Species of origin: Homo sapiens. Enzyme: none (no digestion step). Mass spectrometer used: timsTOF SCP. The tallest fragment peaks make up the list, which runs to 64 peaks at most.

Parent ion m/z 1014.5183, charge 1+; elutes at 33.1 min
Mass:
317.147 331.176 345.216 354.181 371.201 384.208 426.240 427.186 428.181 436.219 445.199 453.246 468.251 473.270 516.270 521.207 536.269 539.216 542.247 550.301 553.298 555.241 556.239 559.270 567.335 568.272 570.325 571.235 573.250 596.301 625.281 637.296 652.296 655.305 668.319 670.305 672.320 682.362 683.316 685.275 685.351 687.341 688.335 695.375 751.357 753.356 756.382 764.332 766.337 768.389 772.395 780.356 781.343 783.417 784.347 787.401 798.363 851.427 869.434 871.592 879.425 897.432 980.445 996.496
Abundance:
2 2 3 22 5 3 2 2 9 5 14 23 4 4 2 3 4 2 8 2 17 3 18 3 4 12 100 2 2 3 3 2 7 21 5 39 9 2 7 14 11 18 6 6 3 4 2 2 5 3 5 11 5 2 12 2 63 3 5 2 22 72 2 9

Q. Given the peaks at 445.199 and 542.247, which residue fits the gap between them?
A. The gap is 97.048, which matches proline (P), residue mass 97.053.

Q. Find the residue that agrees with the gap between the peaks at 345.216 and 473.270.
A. The interval measures 128.054 and matches glutamine (Q), residue mass 128.059.

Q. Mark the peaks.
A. y_3 (345.216) | y_4 (473.270) | y_5 (570.325) | y_6 (685.351) | b_4 (445.199) | b_5 (542.247) | b_6 (670.305) | b_7 (798.363) | b_8 (897.432) | y_5-NH3 (553.298) | y_6-NH3 (668.319) | b_4-H2O (427.186) | b_6-H2O (652.296) | b_7-H2O (780.356) | b_7-NH3 (781.343) | b_8-H2O (879.425) | a_8 (869.434) | prec-H2O (996.496) | internal PQQ (354.181) | internal SDPQ (428.181) | internal PQQV (453.246)

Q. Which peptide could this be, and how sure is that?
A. LESDPQQVV (secure)